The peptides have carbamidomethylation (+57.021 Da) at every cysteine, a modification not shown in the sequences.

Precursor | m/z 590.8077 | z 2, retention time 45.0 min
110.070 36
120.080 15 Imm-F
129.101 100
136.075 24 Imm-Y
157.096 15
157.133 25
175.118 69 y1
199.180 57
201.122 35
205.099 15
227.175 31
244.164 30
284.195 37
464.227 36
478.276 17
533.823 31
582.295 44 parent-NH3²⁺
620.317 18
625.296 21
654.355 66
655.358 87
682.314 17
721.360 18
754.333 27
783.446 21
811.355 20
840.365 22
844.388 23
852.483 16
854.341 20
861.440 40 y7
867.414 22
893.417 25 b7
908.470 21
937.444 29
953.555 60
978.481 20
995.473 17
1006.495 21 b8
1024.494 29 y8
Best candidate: RYPEEFALR
Posterior probability: 99%
Other candidates: -
Modifications: none; Elemental formula: C54H81N15O15; Explained intensity: 21%; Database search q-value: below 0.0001; Protein's organism: Homo sapiens; Stretches of unproven order: P3-A7

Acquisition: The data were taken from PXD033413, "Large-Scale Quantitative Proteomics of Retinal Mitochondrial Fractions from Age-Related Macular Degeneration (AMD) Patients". Organism of origin: Homo sapiens. Label-free quantitative proteomics of organelle (mitochondria)-enriched fractions of retinal pigment epithelium from human donor eyes, comparing donors without AMD (Minnesota Grading System stage 1) with donors with early AMD (stage 2). The aim is to find dysregulation of the RPE mitochondrial proteome during the transition from healthy aging to early AMD. Experimental condition: material: retinal pigment epithelium, organelle-enriched fraction; clinical group: early AMD (Minnesota Grading System stage 2). The protease here was trypsin. The mass spectrometer used for acquisition was Orbitrap Fusion Lumos.